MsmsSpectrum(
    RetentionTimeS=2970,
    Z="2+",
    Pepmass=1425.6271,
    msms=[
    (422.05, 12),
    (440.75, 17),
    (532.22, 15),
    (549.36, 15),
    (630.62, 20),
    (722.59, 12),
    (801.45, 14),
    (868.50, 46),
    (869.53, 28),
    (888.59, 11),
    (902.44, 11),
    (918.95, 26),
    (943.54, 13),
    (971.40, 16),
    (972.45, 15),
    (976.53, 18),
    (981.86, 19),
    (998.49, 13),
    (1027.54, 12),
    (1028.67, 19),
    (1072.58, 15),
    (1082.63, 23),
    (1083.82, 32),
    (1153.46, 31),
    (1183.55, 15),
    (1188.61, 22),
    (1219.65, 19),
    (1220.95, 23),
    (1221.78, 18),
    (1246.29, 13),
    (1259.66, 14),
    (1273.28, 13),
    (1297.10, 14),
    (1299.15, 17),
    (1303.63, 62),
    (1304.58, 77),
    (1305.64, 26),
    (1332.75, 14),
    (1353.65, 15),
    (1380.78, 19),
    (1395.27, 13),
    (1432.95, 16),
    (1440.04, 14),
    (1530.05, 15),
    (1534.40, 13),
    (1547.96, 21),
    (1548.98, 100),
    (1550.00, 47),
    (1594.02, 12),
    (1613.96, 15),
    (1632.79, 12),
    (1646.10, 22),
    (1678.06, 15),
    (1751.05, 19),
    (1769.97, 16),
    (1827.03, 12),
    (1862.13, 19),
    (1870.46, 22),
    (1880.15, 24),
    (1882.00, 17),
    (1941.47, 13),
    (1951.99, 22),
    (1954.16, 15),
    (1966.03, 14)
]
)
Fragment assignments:
y4 549.36
y7 +FGD 868.50
y9 +TL 1082.63
y10 +H 1219.65
y11 +L 1332.75
y13 +KS 1547.96
y16 +GC(cam)D 1880.15
b9 971.40
b10 +G 1028.67
b11 +C(cam) 1188.61
b12 +D 1303.63
b18-NH3 1966.03
a9 943.54
y7 isotope 869.53
Leading candidate: TC(cam)VADESHAGC(cam)DKSLHTLFGDELC(cam)K
Match confidence: 90%
Close rivals: none close
Modifications: carbamidomethylation on C2, carbamidomethylation on C11 and carbamidomethylation on C24 | Elemental formula: C117H184N34O43S3 | Monoisotopic mass: 2849.2419 Da | Mass error: -0.8 ppm | Explained intensity: 25% | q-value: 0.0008 | Precursor neutral mass: 2849.240 Da | Stretches of unproven order: T1-A9, K13-S14, T17-L18, F19-D21, E22-K25

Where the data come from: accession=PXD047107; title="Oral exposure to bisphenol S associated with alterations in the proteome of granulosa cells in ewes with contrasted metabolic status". Material from Ovis aries was analysed. Proteolysis: trypsin. Instrument | LTQ Orbitrap Velos. Fragments were measured at unit resolution, so match them within 0.5 m/z.